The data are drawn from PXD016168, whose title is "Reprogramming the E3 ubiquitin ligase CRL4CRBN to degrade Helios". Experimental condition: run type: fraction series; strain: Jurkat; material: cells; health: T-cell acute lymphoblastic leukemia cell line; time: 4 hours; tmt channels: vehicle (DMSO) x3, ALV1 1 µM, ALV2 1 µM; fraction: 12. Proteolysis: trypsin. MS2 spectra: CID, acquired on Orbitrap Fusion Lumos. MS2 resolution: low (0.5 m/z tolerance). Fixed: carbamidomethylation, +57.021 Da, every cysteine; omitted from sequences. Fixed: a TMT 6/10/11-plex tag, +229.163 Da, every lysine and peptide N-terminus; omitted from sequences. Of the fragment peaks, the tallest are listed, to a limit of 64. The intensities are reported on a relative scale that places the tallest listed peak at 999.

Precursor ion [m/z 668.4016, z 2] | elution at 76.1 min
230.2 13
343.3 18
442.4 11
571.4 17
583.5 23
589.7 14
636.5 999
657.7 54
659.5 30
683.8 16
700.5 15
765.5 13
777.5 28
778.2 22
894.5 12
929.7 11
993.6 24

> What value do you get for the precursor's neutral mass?
M = (m/z − 1.00728) × 2 = 1334.789 Da.

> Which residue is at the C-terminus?
Lysine, symbol K.

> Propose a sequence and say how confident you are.
1. IVEEM[+15.9949]LK	0.99

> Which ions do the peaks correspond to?
636.5 [y_3+] | 659.5 [precursor-H2O++] | 993.6 [y_6+] | 571.4 [b_3+] | 700.5 [b_4+] | 442.4 [b_2+]

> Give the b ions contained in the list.
b2, b3 and b4.